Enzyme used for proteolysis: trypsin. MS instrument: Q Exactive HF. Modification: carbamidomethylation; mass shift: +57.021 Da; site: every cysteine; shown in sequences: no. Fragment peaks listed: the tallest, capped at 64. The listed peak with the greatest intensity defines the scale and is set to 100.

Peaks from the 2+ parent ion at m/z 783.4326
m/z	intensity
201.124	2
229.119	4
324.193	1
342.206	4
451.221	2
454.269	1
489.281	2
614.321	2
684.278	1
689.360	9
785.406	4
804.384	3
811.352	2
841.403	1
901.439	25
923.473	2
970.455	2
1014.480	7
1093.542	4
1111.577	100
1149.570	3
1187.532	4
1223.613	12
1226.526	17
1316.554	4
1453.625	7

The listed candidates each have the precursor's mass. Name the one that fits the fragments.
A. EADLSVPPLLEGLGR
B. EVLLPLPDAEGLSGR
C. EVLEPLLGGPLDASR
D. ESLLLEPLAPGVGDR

B fits best.

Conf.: near certain, 99%
Ion assignments: 1111.577 -> y11+, 901.439 -> y9+, 689.360 -> y7+, 229.119 -> b2+, 342.206 -> b3+, 804.384 -> y8+, 489.281 -> y5+, 451.221 -> y9++, 201.124 -> a2+, 324.193 -> b3-H2O+